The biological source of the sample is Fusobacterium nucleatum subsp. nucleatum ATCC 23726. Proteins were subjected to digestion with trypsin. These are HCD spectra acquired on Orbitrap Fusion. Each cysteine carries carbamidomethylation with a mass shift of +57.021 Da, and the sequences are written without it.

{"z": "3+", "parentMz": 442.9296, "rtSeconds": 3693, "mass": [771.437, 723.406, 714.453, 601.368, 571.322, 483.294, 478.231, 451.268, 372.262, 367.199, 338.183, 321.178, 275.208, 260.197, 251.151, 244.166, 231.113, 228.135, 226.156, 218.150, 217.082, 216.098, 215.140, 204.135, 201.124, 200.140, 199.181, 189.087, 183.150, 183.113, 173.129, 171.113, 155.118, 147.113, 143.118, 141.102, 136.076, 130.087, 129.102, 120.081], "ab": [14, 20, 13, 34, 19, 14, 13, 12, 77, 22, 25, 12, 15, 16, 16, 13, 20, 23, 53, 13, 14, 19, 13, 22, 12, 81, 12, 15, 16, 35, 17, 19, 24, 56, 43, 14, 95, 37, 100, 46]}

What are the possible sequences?
* NLGLTNITQPKK 99%

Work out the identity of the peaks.
129.102 [y1-H2O] | 130.087 [y1-NH3] | 147.113 [y1] | 200.140 [a2] | 228.135 [b2] | 275.208 [y2] | 372.262 [y3] | 483.294 [y4-NH3] | 601.368 [y5] | 714.453 [y6]

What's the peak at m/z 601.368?
The ion y5 gives the peak at m/z 601.368; it corresponds to the last 5 residues (TQPKK), charge 1+.

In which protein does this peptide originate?
Acetyl-coenzyme A carboxylase carboxyl transferase subunit beta (accD, Q8RGA0), residues 10 to 21.

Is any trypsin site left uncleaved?
1, located after K11.

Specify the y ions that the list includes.
y1, y2, y3, y5 and y6.